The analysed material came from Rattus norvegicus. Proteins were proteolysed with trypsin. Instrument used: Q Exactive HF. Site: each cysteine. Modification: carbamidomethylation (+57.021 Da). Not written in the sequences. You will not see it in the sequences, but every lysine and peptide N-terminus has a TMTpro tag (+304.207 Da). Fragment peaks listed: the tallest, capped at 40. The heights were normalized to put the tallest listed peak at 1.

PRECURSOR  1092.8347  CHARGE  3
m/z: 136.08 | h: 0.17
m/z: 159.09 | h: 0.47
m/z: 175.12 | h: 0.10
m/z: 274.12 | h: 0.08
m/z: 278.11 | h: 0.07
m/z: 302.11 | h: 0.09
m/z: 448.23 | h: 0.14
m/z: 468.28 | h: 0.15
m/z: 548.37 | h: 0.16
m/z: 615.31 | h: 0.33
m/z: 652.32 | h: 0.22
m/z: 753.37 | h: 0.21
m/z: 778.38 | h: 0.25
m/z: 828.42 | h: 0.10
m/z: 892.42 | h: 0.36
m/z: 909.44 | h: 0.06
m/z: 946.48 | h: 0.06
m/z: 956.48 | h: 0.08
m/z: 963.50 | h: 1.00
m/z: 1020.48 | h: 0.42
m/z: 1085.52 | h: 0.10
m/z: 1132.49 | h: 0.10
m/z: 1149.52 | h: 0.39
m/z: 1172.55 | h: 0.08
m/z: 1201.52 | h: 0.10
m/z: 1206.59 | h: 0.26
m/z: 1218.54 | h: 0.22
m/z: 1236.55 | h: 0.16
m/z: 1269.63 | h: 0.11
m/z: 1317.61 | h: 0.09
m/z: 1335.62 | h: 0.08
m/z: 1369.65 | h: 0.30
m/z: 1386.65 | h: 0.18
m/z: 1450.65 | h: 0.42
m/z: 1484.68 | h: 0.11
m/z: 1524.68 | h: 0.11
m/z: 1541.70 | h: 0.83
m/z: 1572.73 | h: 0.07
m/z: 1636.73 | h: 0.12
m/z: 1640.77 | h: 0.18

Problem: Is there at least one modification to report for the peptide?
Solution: Yes. Modification list: oxidation on M2.

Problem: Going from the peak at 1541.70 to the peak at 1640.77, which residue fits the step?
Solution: The match is valine (V): gap 99.07, residue mass 99.07.

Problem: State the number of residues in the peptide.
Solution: A total of 24 residues.

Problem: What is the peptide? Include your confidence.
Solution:
* YM[Oxidation]YNQESVDWVGDYNEPLTGFSWR (high, 99%)

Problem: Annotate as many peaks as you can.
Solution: y(1) at 175.12, y(3) at 448.23, y(5) at 652.32, y(6) at 753.37, y(8) at 963.50, y(10) at 1206.59, y(11) at 1369.65, y(12) at 1484.68, y(13) at 1541.70, y(14) at 1640.77, b(1) at 468.28, b(2) at 615.31, b(3) at 778.38, b(4) at 892.42, b(5) at 1020.48, b(6) at 1149.52, b(7) at 1236.55, b(8) at 1335.62, b(9) at 1450.65, b(10) at 1636.73, y(8)-NH3 at 946.48, y(13)-NH3 at 1524.68, b(4)-CH4SO at 828.42, b(5)-CH4SO at 956.48, b(6)-CH4SO at 1085.52, b(6)-NH3 at 1132.49, b(7)-CH4SO at 1172.55, b(7)-H2O at 1218.54, b(8)-H2O at 1317.61, b(9)-CH4SO at 1386.65, b(10)-CH4SO at 1572.73, int SW at 274.12, int YN at 278.11, int DW at 302.11, imm. Y at 136.08, imm. W at 159.09